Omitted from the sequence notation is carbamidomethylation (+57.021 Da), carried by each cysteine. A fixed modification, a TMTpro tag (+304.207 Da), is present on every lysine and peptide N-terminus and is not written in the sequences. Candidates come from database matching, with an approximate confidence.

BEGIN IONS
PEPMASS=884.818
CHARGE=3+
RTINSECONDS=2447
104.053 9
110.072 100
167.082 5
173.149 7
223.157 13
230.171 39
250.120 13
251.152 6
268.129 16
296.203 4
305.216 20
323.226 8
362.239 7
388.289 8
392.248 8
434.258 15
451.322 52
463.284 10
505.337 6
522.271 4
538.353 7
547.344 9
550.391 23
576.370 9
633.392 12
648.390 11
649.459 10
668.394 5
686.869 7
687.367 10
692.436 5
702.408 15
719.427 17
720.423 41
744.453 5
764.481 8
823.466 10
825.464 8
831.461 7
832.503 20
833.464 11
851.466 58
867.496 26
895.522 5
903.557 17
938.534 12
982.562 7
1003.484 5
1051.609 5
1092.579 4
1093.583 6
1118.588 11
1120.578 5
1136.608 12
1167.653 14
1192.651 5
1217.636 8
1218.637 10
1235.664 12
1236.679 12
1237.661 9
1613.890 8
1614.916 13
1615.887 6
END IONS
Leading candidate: GTLGSMPSTVHIGQSMDVVK
Certainty: 0.99
Calculated mass: 2651.4272 Da | Bonds covered: 16 of 19 | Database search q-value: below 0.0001 | Protein match: Dedicator of cytokinesis protein 3 (Dock3, Q8CIQ7) | Position in protein: 813-832 | Species: Mus musculus | Neutral mass: 2651.432 Da | Order not shown by the fragments: P7-T9, G13-Q14
Matched peaks: {"imm(M)": 104.05, "imm(H)": 110.07, "internal HI-CO": 223.16, "internal HI": 251.15, "intact tag": 305.22, "b1": 362.24, "y1": 451.32, "b2": 463.28, "internal PSTVH": 522.27, "y2": 550.39, "b3": 576.37, "b4": 633.39, "y3": 649.46, "b11++": 686.87, "b11++ isotope": 687.37, "b5-H2O": 702.41, "b5": 720.42, "y4": 764.48, "a6": 823.47, "b6-H2O": 833.46, "b6": 851.47, "y5": 895.52, "y6": 982.56, "b19-H2O++": 1092.58, "y7-NH3": 1093.58, "b9-H2O": 1118.59, "b9": 1136.61, "y8": 1167.65, "b10": 1235.66}
Probably mixed in: EITALAPSTMK/2 at m/z 885.52, with b2 547.34, b3 648.39, b4 719.43, y5 867.50, b6 903.56, y6 938.53

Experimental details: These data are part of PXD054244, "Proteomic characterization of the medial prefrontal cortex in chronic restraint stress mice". The sample comes from Mus musculus. Conditions of this sample: material: medial prefrontal cortex. Digestion: trypsin. For these measurements the instrument was Orbitrap Fusion Lumos.